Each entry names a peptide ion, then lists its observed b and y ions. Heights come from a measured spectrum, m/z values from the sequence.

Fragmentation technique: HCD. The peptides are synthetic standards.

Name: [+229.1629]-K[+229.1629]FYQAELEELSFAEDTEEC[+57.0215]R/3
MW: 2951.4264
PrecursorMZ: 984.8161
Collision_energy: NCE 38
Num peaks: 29
175.119 14 y1
294.218 4 b1(2+)
335.150 19 y2
367.752 6 b2(2+)
449.284 14 b3(2+)
464.192 10 y3
513.313 41 b4(2+)
548.831 32 b5(2+)
587.428 11 b1
593.235 4 y4
613.353 100 b6(2+)
669.895 39 b7(2+)
694.282 33 y5
734.416 47 b8(2+)
798.937 42 b9(2+)
809.309 10 y6
855.479 6 b10(2+)
897.560 4 b3
898.995 2 b11(2+)
938.352 10 y7
1009.389 17 y8
1025.618 7 b4
1096.656 5 b5
1156.458 16 y9
1225.698 10 b6
1243.490 26 y10
1356.574 12 y11
1485.616 4 y12
1614.659 3 y13

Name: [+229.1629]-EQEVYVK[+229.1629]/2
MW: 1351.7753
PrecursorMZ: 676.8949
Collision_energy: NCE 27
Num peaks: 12
359.213 59 b1
376.276 100 y1
475.344 38 y2
487.271 29 b2
616.314 58 b3
638.407 67 y3
715.382 59 b4
737.476 45 y4
866.518 22 y5
878.446 30 b5
977.514 43 b6
994.577 29 y6

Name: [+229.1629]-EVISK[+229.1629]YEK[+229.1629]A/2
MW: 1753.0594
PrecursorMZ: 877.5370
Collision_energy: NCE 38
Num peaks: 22
359.213 100 b1
447.313 59 y2
458.281 82 b2
508.331 7 b5(2+)
548.842 7 y5(2+)
571.365 47 b3
576.355 26 y3
589.863 5 b6(2+)
592.358 16 y6(2+)
648.900 15 y7(2+)
654.384 16 b7(2+)
658.397 19 b4
698.434 35 y8(2+)
739.419 30 y4
833.013 40 b8(2+)
1015.655 20 b5
1096.677 12 y5
1178.719 12 b6
1183.709 37 y6
1296.793 25 y7
1307.761 21 b7
1395.861 20 y8

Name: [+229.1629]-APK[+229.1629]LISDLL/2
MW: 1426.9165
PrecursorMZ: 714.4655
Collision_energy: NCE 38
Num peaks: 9
245.186 2 y2
301.207 26 b1
434.805 14 b4(2+)
491.347 17 b5(2+)
534.863 6 b6(2+)
592.376 100 b7(2+)
648.918 13 b8(2+)
1030.671 1 y7
1127.724 9 y8

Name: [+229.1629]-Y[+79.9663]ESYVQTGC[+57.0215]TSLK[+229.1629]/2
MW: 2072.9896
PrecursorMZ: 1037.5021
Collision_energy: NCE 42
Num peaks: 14
376.276 100 y1
473.200 56 b1
489.360 29 y2
576.392 28 y3
602.242 46 b2
677.440 19 y4
689.274 41 b3
837.470 9 y5
852.338 55 b4
894.492 28 y6
951.406 32 b5
995.539 24 y7
1079.465 21 b6
1123.598 11 y8

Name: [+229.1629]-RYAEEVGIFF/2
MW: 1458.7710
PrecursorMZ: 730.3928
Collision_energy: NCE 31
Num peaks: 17
166.086 13 y1
313.155 50 y2
386.271 3 b1
426.239 3 y3
439.732 20 b5(2+)
489.266 11 b6(2+)
517.777 100 b7(2+)
549.335 1 b2
574.319 89 b8(2+)
620.372 2 b3
647.853 46 b9(2+)
749.414 7 b4
878.457 17 b5
977.525 9 b6
1034.547 64 b7
1147.631 39 b8
1294.699 4 b9

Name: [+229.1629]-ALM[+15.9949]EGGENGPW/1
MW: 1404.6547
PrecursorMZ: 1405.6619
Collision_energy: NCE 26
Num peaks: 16
301.207 13 b1
302.150 9 y2
359.171 4 y3
414.291 28 b2
561.327 21 b3
690.369 42 b4
716.300 3 y7
747.391 19 b5
804.412 20 b6
845.342 7 y8
933.455 70 b7
992.378 8 y9
1047.498 90 b8
1104.519 100 b9
1105.462 9 y10
1201.572 14 b10

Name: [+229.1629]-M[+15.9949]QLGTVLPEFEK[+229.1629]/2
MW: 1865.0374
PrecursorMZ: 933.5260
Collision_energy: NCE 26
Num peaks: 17
376.276 50 y1
377.206 21 b1
505.264 7 b2
618.348 28 b3
652.387 26 y3
675.370 14 b4
776.417 13 b5
875.486 33 b6
878.482 100 y5
988.570 63 b7
991.566 43 y6
1090.635 12 y7
1191.682 14 y8
1248.704 36 y9
1361.788 17 y10
1489.846 13 y11
1490.776 16 b11

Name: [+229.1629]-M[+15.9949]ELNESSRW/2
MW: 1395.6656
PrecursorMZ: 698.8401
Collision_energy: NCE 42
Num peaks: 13
205.097 21 y1
361.198 19 y2
377.206 14 b1
448.230 26 y3
506.248 28 b2
535.262 100 y4
619.332 12 b3
664.305 22 y5
733.375 17 b4
778.348 43 y6
862.418 12 b5
891.432 93 y7
1020.474 81 y8

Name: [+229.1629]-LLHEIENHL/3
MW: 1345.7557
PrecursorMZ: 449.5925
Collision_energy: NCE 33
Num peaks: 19
132.102 4 y1
269.161 20 y2
297.202 48 b3(2+)
343.254 32 b1
361.724 64 b4(2+)
383.204 8 y3
418.266 16 b5(2+)
446.220 5 y7(2+)
456.338 100 b2
482.787 25 b6(2+)
512.246 13 y4
539.808 27 b7(2+)
593.397 22 b3
625.330 13 y5
722.440 12 b4
754.373 11 y6
835.524 2 b5
964.567 3 b6
1078.609 4 b7

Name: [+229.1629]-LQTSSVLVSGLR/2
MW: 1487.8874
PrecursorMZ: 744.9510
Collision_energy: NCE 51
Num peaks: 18
175.119 100 y1
288.203 7 y2
343.254 79 b1
345.224 11 y3
432.257 15 y4
471.313 56 b2
531.325 8 y5
572.361 27 b3
644.409 6 y6
659.393 41 b4
743.477 4 y7
746.425 68 b5
830.509 3 y8
845.493 19 b6
917.541 4 y9
958.577 5 b7
1018.589 2 y10
1146.648 1 y11